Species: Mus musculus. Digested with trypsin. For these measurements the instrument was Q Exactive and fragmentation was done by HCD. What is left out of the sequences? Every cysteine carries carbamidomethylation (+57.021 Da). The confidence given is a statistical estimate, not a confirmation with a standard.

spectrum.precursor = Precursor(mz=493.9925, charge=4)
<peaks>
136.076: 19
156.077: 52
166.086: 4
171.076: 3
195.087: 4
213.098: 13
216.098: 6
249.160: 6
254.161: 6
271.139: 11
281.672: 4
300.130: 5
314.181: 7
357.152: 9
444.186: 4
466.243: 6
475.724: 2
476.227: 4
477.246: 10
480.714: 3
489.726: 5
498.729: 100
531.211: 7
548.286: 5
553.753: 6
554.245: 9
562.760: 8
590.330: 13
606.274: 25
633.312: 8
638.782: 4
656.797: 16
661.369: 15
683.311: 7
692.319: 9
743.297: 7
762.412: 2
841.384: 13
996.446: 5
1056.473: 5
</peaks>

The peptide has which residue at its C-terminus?
Histidine, i.e. H.

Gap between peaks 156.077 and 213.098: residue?
The gap is 57.021, which matches glycine (G), residue mass 57.021.

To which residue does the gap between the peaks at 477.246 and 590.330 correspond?
Between the peaks lies a gap of 113.084, matching leucine or isoleucine (L/I), for which the residue mass is 113.084.

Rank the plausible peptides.
AK[GG]YLATSQPRPDSSGSGH
Probability correct: 99%

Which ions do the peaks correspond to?
156.077 y1 | 213.098 y2 | 300.130 y3 | 357.152 y4 | 444.186 y5 | 531.211 y6 | 743.297 y8 | 996.446 y10 | 498.729 y10^2 | 562.760 y11^2 | 606.274 y12^2 | 656.797 y13^2 | 692.319 y14^2 | 314.181 b2 | 477.246 b3 | 590.330 b4 | 661.369 b5 | 762.412 b6 | 195.087 y2-H2O | 553.753 y11-H2O^2 | 554.245 y11-NH3^2 | 683.311 y14-H2O^2 | 216.098 SQ internal | 254.161 PR internal | 466.243 PRPD internal | 136.076 immonium Y

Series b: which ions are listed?
b2, b3, b4, b5 and b6.

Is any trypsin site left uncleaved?
None were missed.

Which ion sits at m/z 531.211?
The ion at m/z 531.211 is y6, corresponding to the last 6 residues (SSGSGH), charge 1+.

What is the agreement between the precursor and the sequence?
Theoretical m/z = 493.9922, thus error = +0.5 ppm.